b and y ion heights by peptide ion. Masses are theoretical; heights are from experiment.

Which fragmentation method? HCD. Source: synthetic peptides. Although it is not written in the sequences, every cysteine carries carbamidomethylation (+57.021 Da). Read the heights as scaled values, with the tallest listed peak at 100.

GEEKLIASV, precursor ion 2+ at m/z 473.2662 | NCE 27
828.446 (27) b8
759.461 (18) y7
741.414 (43) b7
670.377 (28) b6
630.419 (7) y6
557.293 (17) b5
414.727 (6) b8²⁺
205.118 (100) y2
187.071 (20) b2
118.086 (58) y1

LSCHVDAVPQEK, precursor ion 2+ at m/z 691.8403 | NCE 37
1022.527 (4) y9
885.468 (7) y8
882.414 (21) b8
786.399 (13) y7
783.345 (30) b7
712.308 (16) b6
671.372 (27) y6
635.298 (2) y11²⁺
600.335 (5) y5
597.281 (13) b5
591.782 (2) y10²⁺
511.767 (10) y9²⁺
501.267 (100) y4
498.213 (15) b4
404.214 (5) y3
361.154 (3) b3
276.155 (21) y2
201.123 (5) b2
147.113 (16) y1

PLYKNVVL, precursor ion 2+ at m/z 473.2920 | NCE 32
848.524 (9) y7
814.482 (16) b7
735.440 (21) y6
715.414 (100) b6
616.345 (39) b5
572.377 (8) y5
502.302 (24) b4
407.745 (8) b7²⁺
374.207 (27) b3
358.211 (43) b6²⁺
308.676 (5) b5²⁺
231.170 (27) y2
211.144 (61) b2
132.102 (38) y1

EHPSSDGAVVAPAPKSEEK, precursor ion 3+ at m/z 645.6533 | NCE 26
1154.642 (1) y11
1055.573 (6) y10
1050.485 (5) b11
979.448 (6) b10
956.505 (13) y9
894.924 (1) b18²⁺
885.468 (43) y8
880.380 (22) b9
834.926 (100) y17²⁺
830.402 (5) b17²⁺
788.415 (2) y7
786.399 (2) y16²⁺
781.311 (11) b8
742.883 (1) y15²⁺
717.378 (7) y6
641.854 (2) y13²⁺
577.824 (2) y11²⁺
528.290 (5) y10²⁺
525.746 (4) b11²⁺
490.228 (13) b10²⁺
478.756 (9) y9²⁺
443.237 (17) y8²⁺
440.693 (10) b9²⁺
391.159 (2) b8²⁺
359.193 (1) y6²⁺
276.155 (4) y2
267.109 (41) b2
147.113 (1) y1

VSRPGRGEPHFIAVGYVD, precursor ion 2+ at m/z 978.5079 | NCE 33
1613.807 (26) y15
1220.628 (11) b11
1117.568 (28) y10
911.989 (65) b17²⁺
885.458 (14) y16²⁺
862.455 (100) b16²⁺
839.448 (45) b8
780.923 (65) b15²⁺
752.413 (36) b14²⁺
702.878 (86) b13²⁺
667.360 (43) b12²⁺
653.384 (33) b6
610.818 (51) b11²⁺
537.284 (31) b10²⁺
343.209 (54) b3
233.113 (11) y2
134.045 (9) y1

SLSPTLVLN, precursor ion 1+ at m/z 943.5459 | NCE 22
811.492 (58) b8
743.430 (26) y7
698.408 (100) b7
656.398 (50) y6
599.340 (36) b6
486.256 (3) b5
458.297 (5) y4
345.213 (2) y3
246.145 (1) y2

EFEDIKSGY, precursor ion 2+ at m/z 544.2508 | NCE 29
958.452 (2) y8
811.383 (31) y7
682.341 (40) y6
567.314 (29) y5
521.188 (2) b4
479.729 (6) y8²⁺
454.230 (100) y4
406.195 (2) y7²⁺
326.135 (16) y3
284.160 (3) y5²⁺
277.118 (30) b2
239.103 (20) y2
182.081 (53) y1

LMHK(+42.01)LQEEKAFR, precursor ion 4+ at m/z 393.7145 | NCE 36
1190.653 (4) y9
1020.547 (15) y8
907.463 (20) y7
779.405 (24) y6
665.380 (3) b5
664.359 (6) y10²⁺
650.362 (28) y5
595.830 (7) y9²⁺
552.296 (17) b4
521.319 (48) y4
510.777 (5) y8²⁺
443.242 (15) y10³⁺
393.224 (100) y3
382.191 (10) b3
325.685 (2) y5²⁺
322.187 (37) y2
308.165 (34) b7³⁺
261.163 (7) y4²⁺
175.119 (41) y1